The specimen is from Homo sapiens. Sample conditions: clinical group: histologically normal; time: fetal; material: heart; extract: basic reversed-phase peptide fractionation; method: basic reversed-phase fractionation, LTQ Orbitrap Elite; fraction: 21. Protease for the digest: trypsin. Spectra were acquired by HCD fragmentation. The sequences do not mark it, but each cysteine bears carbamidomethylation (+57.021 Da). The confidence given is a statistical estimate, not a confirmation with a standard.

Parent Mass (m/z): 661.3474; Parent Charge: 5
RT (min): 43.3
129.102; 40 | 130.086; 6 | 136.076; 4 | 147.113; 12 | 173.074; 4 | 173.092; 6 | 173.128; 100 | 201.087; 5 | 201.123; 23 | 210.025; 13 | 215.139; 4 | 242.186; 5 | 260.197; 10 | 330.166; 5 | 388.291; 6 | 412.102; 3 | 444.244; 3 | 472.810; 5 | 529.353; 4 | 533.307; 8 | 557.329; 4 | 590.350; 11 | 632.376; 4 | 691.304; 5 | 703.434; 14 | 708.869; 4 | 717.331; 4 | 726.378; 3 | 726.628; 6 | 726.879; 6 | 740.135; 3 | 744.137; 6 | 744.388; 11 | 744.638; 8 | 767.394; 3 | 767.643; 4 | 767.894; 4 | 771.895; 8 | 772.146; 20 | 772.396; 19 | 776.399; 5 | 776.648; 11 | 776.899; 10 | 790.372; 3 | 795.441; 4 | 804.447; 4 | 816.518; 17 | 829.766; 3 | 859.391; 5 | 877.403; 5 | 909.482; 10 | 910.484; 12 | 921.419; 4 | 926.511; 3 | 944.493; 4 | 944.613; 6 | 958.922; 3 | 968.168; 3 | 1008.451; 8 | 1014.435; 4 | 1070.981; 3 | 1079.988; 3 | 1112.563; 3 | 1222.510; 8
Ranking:
1) SLEAASEKYSEKEDKYEEEIKLLSDKLK	0.99
Modified residues: none
Formula: C145H236N34O53
Precursor error: +5.7 ppm
Explained intensity: 54%
Protein: Tropomyosin alpha-4 chain (TPM4, P67936)
Residues: 170-197
Neutral mass: 3301.701 Da
Residues whose order the peaks leave open: S1-L2, S6-K8, Y9-K15, Y16-E19, S24-D25
Fragment ions: 129.10 [y_1-H2O], 130.09 [y_1-NH3], 136.08 [immonium Y], 147.11 [y_1], 173.09 [EA-CO internal], 173.13 [a_2], 201.09 [EA internal], 201.12 [b_2], 242.19 [y_2-H2O], 260.20 [y_2], 330.17 [b_3], 388.29 [y_3], 444.24 [LSDK internal], 472.81 [y_8^2], 529.35 [y_9^2], 590.35 [y_5], 703.43 [y_6], 795.44 [y_13-H2O^2], 804.45 [y_13^2], 816.52 [y_7], 829.77 [y_20^3], 921.42 [b_16-NH3^2], 944.49 [y_23^3], 944.61 [y_8], 968.17 [y_24^3]